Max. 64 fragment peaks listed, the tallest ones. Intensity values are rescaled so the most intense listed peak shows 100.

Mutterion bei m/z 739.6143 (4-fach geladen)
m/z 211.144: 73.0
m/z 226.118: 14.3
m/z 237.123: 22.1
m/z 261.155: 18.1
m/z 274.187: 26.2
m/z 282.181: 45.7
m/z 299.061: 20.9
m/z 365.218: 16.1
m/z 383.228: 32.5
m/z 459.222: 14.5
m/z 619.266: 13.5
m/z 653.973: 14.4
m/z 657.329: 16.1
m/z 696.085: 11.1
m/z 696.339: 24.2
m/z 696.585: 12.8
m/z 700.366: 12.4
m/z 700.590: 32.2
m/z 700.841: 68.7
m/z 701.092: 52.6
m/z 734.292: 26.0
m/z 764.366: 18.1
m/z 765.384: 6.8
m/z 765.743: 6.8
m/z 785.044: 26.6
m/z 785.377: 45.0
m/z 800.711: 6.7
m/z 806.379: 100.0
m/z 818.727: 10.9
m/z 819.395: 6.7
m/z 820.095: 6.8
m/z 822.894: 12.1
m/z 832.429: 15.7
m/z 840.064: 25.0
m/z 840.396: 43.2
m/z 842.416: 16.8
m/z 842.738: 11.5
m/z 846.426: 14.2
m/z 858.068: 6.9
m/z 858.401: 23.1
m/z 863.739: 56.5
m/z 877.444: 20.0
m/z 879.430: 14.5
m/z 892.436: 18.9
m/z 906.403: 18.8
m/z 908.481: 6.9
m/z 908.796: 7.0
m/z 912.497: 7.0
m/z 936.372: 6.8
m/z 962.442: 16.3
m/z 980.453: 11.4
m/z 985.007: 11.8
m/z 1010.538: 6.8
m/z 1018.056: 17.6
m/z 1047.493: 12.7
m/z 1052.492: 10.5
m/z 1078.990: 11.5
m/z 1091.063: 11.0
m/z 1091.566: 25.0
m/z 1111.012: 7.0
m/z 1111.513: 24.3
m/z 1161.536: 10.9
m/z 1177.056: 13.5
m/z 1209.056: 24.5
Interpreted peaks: y2 (261.155), y7 (764.366), y8 (877.444), y12++ (657.329), y20++ (1111.012), y22++ (1209.056), y22+++ (806.379), y23+++ (840.064), y24+++ (863.739), y26++++ (700.590), y7-CH4SO (700.366), internal PIA (282.181), internal PIAT (383.228), internal PVFD (459.222), y26++++ 13C (700.841), y26++++ 13C2 (701.092), y23+++ 13C (840.396)
Sequences that fit:
#1 GVPIATPVFDGARMDDIEGHLEM[+15.9949]AGVNK (confidence 90%)
Error: +0.5 ppm | Share of listed intensity explained: 44% | Cleavages seen: 9 of 27 | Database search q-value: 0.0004 | Source protein: DNA-directed RNA polymerase subunit beta (rpoB, B8GZW7) | Protein positions: 1193-1220 | Protein's organism: Caulobacter vibrioides

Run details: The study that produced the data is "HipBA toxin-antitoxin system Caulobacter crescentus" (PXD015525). The material is from Caulobacter vibrioides NA1000. Sample conditions: strain: NA1000; material: cells; genotype: wild type; time: exponential phase; medium: PYE; extract: SCX fraction, IMAC phosphopeptide enrichment. Digestion was done with trypsin. MS/MS on Q Exactive, fragmentation by HCD.